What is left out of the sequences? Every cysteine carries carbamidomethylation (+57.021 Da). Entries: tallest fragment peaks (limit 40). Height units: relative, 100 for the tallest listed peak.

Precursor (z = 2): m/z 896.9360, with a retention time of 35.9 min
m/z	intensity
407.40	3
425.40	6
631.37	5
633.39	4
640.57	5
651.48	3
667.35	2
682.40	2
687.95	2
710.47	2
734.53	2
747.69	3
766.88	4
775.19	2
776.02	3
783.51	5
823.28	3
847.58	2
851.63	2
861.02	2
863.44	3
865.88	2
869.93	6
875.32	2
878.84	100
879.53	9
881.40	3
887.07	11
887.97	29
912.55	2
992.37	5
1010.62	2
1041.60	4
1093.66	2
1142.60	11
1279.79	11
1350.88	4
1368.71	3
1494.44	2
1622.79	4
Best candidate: ELGTLHTEETQEGSQK[+6.0201] - 99%
Modified residues: a heavy SILAC label on K16
Formula: C67[13C]6H119N21O31
Error: -0.4 ppm
Explained intensity: 42%
Cleavages seen: 9 of 15
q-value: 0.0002
From protein: UDP-glucose:glycoprotein glucosyltransferase 1 (Uggt1, Q6P5E4)
Residues: 1532-1547
Protein's organism: Mus musculus
Order not fixed by the main ion series: E1-L2, T4-L5, Q11-E12, G13-K16
Peak identities: {"y4": 425.40, "y6": 682.40, "y7": 783.51, "y8": 912.55, "y9": 1041.60, "y10": 1142.60, "y11": 1279.79, "y11^2": 640.57, "y13^2": 747.69, "y14^2": 776.02, "b6": 651.48, "b8": 881.40, "b9": 1010.62, "b12": 1368.71, "y4-H2O": 407.40, "y11-H2O^2": 631.37, "y12-H2O^2": 687.95, "b6-H2O": 633.39, "b7-H2O": 734.53, "b8-H2O": 863.44, "b10-H2O": 1093.66, "b15-H2O": 1622.79, "precursor-H2O^2": 887.97}

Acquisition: Source species: Mus musculus. Sample conditions: strain: TtT/GF; material: cultured cells; silac mix: vehicle (light) and TGFβ (heavy); fraction: fraction 3. Enzyme used for proteolysis: trypsin. The experiment used LTQ Orbitrap as its mass spectrometer. MS2 resolution: low (0.5 m/z tolerance).